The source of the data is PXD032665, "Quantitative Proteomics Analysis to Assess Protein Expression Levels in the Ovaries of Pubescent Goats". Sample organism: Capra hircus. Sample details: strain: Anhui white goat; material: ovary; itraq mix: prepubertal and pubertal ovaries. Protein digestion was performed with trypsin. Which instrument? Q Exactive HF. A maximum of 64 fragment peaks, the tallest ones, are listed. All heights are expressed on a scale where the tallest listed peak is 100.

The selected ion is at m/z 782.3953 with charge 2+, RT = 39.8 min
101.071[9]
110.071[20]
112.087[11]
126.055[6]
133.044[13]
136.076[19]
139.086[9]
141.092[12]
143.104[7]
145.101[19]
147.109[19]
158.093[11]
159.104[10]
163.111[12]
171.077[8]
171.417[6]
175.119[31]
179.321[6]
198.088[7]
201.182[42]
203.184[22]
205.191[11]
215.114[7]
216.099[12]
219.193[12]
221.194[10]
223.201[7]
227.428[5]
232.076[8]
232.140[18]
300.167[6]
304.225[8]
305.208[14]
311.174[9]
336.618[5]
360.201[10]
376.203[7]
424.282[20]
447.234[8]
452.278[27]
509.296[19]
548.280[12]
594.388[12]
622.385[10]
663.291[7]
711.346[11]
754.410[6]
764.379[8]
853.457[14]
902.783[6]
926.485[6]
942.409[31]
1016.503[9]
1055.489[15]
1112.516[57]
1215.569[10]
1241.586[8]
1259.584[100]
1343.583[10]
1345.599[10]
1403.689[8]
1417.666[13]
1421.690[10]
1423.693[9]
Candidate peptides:
  [iTRAQ8plex]-FGLC[Carbamidomethyl]AYTSQGR 0.99
Precursor mass error: -3.7 ppm | Bonds covered: 9 of 10 | Observed mass: 1562.776 Da | Order taken from the database: C4-A5
Assignments:
* 101.071 = immonium Q
* 112.087 = immonium R-17
* 133.044 = immonium C(cam)
* 136.076 = immonium Y
* 158.093 = y1-17
* 175.119 = y1
* 215.114 = y2-17
* 232.140 = y2
* 360.201 = y3
* 424.282 = a1
* 447.234 = y4
* 452.278 = b1
* 509.296 = b2
* 548.280 = y5
* 594.388 = a3
* 622.385 = b3
* 711.346 = y6
* 764.379 = y7-18
* 853.457 = b5
* 942.409 = y8
* 1016.503 = b6
* 1055.489 = y9
* 1112.516 = y10